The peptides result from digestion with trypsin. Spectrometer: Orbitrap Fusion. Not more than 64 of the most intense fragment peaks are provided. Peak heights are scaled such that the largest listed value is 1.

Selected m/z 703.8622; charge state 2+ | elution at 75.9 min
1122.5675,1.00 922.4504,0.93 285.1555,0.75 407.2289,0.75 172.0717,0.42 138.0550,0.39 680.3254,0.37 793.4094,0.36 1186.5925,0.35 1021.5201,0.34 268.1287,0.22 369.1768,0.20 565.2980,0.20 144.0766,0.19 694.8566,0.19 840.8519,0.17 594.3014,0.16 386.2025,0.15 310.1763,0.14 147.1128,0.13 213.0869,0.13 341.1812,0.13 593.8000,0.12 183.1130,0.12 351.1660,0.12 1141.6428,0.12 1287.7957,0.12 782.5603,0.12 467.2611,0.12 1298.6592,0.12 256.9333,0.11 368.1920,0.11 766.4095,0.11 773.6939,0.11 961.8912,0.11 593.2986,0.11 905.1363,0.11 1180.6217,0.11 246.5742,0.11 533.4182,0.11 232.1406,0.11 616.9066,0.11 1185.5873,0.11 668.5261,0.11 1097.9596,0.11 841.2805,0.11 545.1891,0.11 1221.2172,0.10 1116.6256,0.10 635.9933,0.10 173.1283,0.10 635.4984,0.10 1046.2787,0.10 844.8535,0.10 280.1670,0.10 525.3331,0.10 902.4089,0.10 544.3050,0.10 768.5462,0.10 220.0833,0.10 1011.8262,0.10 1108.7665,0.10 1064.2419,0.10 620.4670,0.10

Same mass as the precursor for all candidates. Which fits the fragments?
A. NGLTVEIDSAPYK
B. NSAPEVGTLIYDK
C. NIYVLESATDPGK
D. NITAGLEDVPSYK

NGLTVEIDSAPYK (A). Match counts for b and y ions: 12 for A, 1 for B, 1 for C and 2 for D.

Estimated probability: 99%
Fragment ions: 147.1128 = y1, 310.1763 = y2, 407.2289 = y3, 565.2980 = y5, 680.3254 = y6, 793.4094 = y7, 922.4504 = y8, 1021.5201 = y9, 1122.5675 = y10, 172.0717 = b2, 285.1555 = b3, 386.2025 = b4, 268.1287 = b3-NH3, 368.1920 = b4-H2O, 369.1768 = b4-NH3, 467.2611 = b5-H2O, 144.0766 = a2, 694.8566 = precursor-H2O++